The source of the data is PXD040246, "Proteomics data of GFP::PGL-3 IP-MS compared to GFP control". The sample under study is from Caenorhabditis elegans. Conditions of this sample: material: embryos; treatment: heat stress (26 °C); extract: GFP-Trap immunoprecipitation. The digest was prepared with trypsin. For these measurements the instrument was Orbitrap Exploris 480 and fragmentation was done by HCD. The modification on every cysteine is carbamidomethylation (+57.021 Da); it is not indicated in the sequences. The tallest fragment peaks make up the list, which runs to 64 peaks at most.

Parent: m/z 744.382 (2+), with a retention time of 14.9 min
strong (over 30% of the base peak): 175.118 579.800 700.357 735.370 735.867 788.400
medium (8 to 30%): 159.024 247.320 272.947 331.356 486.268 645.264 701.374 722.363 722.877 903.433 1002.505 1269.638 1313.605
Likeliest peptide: ITDRVDGNQSNLR
Estimated probability: 0.90
Modifications: none
Chemical formula: C59H102N22O23
Theoretical neutral mass: 1486.7488 Da
Share of listed intensity explained: 72%
Cleavages seen: 5 of 12
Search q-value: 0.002
From protein: Importin N-terminal domain-containing protein (imb-1, Q9BIB8)
Neutral mass: 1486.749 Da
Fragment matches: 175.118 = y1 | 486.268 = b4 | 579.800 = y10^2 | 700.357 = b6 | 735.370 = p-H2O^2 | 735.867 = p-NH3^2 | 788.400 = y7 | 903.433 = y8 | 1002.505 = y9